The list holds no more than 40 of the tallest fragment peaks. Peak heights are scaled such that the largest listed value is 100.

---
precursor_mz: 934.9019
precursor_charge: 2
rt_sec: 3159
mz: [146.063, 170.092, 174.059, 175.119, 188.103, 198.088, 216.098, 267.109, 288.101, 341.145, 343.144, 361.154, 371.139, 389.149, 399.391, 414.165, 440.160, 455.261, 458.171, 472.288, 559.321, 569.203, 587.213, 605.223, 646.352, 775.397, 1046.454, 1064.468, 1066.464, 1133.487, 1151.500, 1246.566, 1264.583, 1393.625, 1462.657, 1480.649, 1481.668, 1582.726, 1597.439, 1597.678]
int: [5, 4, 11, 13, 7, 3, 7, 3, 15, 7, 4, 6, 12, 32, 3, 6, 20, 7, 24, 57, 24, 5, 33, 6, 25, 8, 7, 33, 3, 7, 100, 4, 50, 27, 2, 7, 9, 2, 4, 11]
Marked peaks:
a1 146.06
b1 174.06
y1 175.12
int. NT-CO 188.10
int. NT-H2O 198.09
int. NT 216.10
b2 288.10
a3 361.15
b3-H2O 371.14
b3 389.15
y4-NH3 455.26
b4-H2O 458.17
y4 472.29
y5 559.32
b5-H2O 587.21
b5 605.22
y6 646.35
y7 775.40
y9-H2O 1046.45
y9 1064.47
y10-H2O 1133.49
y10 1151.50
y11-H2O 1246.57
y11 1264.58
y12 1393.63
y13-H2O 1462.66
y13 1480.65
What it could be:
1. (ac)-MNTSELSEC(cam)ESSPSIR, probability 0.99
Modified residues: acetylation on the N-terminus and carbamidomethylation on C9
Elemental formula: C73H121N21O32S2
Precursor mass error: -1.9 ppm
Backbone bonds with an ion: 12 of 15
Source protein: Putative cytosolic purine 5-nucleotidase (A0A3Q0KP95)
Taxon: Schistosoma mansoni
Residues the ladder does not order: E8-C9, P13-I15

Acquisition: The biological material was derived from Schistosoma mansoni. Sample conditions: material: esophageal fragment; time: adult, 45 days after mouse infection. The digesting enzyme was trypsin.